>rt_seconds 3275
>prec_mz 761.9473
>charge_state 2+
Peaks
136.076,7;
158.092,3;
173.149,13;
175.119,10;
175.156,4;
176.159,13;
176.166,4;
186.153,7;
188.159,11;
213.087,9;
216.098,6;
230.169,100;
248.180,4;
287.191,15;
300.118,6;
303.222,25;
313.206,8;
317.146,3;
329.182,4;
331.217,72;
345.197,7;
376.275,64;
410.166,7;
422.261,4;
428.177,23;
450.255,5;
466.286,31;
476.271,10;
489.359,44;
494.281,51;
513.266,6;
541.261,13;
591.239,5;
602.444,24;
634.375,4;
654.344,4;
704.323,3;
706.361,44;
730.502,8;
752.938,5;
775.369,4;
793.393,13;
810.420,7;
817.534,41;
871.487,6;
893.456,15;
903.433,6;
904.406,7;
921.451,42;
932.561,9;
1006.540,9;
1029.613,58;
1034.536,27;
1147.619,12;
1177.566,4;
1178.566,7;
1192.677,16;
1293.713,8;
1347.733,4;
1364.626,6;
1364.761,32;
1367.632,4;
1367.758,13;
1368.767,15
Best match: (tmt)-TYPDSQIIK(tmt)
Chance of being right: 99%
Next best: -
Modified residues: a TMT 6/10/11-plex tag on the N-terminus and a TMT 6/10/11-plex tag on K9; Theoretical neutral mass: 1521.8808 Da; Protein match: Terribly reduced optic lobes, isoform BD (trol, A0ACD4DAU3); Stretches of unproven order: none
Fragment annotation:
- 136.076: immonium Y
- 213.087: int. PD
- 216.098: int. SQ
- 230.169: whole tag
- 300.118: int. PDS
- 303.222: a1
- 329.182: int. SQI
- 331.217: b1
- 376.275: y1
- 428.177: int. PDSQ
- 466.286: a2
- 476.271: b2-H2O
- 489.359: y2
- 494.281: b2
- 541.261: int. PDSQI
- 602.444: y3
- 654.344: int. PDSQII
- 706.361: b4
- 730.502: y4
- 752.938: prec-H2O++
- 793.393: b5
- 817.534: y5
- 893.456: a6
- 903.433: b6-H2O
- 921.451: b6
- 932.561: y6
- 1006.540: a7
- 1029.613: y7
- 1034.536: b7
- 1147.619: b8
- 1192.677: y8

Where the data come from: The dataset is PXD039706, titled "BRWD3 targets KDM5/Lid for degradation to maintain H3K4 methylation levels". The sample under study is from Drosophila melanogaster. Sample details: material: embryos; time: 18-24 h after egg laying; extract: anti-HA immunoprecipitation; mixed conditions: BRWD3-HA IP and Oregon-R control IP, 3 replicates each. The protease used was trypsin. Fragmentation was carried out by HCD, with Orbitrap Fusion as the instrument.